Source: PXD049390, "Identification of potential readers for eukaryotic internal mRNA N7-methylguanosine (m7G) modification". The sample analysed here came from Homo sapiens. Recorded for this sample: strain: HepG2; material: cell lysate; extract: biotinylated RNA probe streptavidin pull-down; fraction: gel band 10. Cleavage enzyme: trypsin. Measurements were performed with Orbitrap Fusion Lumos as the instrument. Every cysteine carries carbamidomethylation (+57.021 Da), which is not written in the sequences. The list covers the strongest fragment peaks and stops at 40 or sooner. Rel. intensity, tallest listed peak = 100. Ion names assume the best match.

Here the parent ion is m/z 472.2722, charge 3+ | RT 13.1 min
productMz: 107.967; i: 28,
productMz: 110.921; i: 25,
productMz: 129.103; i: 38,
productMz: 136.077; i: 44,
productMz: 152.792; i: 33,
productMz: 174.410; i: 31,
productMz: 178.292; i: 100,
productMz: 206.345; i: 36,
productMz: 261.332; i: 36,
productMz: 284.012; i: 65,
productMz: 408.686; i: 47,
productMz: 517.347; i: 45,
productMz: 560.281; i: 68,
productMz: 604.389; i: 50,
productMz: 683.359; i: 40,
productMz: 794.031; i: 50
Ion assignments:
| m/z | ion |
|---|---|
| 129.103 | y1-H2O |
| 517.347 | y4 |
| 604.389 | y5 |
Call: KTNPEIQSTLRK
P(correct): 0.60
Runners-up: something unlisted, probability 0.40